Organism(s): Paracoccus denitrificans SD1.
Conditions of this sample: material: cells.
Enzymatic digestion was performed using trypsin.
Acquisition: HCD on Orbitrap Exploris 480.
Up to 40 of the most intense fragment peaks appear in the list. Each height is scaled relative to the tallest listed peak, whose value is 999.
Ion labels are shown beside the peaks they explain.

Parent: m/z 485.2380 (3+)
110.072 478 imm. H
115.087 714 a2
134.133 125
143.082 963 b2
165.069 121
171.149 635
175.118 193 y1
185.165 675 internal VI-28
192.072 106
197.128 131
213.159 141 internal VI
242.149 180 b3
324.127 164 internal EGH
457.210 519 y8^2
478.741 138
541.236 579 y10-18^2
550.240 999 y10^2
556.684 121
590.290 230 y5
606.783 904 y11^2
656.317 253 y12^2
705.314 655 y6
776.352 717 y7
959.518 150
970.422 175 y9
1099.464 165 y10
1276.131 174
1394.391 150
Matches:
* AAVIEGHADEQGTR (secure)
PTMs: none | Calculated mass: 1452.6957 Da | Precursor error: -2.4 ppm | Share of listed intensity explained: 82% | Bonds covered: 9 of 13 | From protein: Peptidoglycan-associated lipoprotein (pal, A1AZV5) | Organism: Paracoccus denitrificans | Precursor neutral mass: 1452.692 Da | Specificity: one end was not made by the enzyme | Stretches of unproven order: E10-T13